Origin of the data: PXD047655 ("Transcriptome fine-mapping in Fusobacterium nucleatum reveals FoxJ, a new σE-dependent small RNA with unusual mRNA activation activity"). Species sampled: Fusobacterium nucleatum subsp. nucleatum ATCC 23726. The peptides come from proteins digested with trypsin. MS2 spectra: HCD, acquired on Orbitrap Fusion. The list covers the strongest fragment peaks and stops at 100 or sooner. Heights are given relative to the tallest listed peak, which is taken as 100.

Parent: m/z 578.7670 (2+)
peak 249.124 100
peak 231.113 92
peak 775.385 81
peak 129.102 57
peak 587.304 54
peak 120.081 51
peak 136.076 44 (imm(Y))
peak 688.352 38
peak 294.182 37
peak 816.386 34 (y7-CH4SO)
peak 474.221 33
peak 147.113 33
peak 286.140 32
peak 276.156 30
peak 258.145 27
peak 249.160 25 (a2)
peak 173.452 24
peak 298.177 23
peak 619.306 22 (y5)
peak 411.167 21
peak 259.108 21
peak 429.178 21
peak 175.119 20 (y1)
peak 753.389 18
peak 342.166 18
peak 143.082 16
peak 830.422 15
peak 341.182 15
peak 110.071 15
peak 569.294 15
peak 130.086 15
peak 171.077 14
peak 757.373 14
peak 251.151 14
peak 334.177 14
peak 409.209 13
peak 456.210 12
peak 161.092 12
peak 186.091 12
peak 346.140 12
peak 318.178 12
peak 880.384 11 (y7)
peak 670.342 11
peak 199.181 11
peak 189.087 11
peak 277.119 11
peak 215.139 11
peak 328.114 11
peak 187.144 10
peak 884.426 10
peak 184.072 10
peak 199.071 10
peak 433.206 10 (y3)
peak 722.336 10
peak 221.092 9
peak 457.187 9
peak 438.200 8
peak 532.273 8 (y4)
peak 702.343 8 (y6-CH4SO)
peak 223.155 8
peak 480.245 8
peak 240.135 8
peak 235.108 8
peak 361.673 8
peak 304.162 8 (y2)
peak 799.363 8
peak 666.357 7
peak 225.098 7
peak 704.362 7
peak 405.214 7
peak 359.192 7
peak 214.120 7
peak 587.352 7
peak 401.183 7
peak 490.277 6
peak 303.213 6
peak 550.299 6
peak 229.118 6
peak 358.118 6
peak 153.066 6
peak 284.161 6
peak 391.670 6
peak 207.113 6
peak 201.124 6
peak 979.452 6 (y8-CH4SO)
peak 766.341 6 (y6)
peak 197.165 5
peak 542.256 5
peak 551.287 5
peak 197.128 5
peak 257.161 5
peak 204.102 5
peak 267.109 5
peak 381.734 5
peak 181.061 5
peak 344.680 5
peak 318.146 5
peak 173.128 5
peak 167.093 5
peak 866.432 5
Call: LYNM(+15.99)SVEER
Probability correct: 90%
PTMs: oxidation on M4 | Monoisotopic mass: 1155.5230 Da | Explained intensity: 13% | Backbone bonds with an ion: 7 of 8 | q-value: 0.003 | Source protein: Glycosyltransferase, group 1 family protein (HMPREF0397_1952, D5RFG7) | Taxon: Fusobacterium nucleatum | Neutral mass: 1155.519 Da | Residues whose order the peaks leave open: L1-Y2